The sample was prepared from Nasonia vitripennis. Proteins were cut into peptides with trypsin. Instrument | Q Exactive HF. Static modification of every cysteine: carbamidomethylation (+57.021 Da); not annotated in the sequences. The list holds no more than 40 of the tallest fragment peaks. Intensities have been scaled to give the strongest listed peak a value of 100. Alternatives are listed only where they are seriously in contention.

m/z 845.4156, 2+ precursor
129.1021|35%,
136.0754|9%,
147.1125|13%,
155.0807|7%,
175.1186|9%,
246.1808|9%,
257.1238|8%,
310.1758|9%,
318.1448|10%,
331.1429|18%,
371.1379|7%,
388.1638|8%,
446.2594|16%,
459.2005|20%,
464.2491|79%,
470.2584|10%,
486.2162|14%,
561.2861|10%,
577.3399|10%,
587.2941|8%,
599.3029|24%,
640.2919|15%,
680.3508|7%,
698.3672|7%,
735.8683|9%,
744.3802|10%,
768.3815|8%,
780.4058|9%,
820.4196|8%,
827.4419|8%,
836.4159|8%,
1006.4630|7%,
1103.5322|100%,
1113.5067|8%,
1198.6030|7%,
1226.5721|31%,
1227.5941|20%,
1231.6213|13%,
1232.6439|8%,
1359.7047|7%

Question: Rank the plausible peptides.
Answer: MAQGAKPGEGGELPGYK
Reliability: very high
Alternative assignments: nothing close

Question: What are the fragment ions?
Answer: 129.10 y1-H2O | 136.08 imm Y | 147.11 y1 | 155.08 PG internal | 257.12 AQG internal | 310.18 y2 | 318.14 PGY internal | 331.14 b3 | 371.14 b4-NH3 | 388.16 b4 | 459.20 b5 | 464.25 y4 | 577.34 y5 | 587.29 b6 | 680.35 y14++ | 735.87 y15-NH3++ | 744.38 y15++ | 820.42 y8 | 836.42 parent-H2O++ | 1103.53 y11 | 1113.51 b12 | 1226.57 b13 | 1231.62 y12 | 1359.70 y14

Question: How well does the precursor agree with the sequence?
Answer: Computed m/z 845.4169, giving -1.5 ppm error.

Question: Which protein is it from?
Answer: glutamate synthase (NADH) (A0A7M7QRP9), residues 985 to 1001; number of other genes with the same peptide: 2.

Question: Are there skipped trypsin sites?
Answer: Count: 0.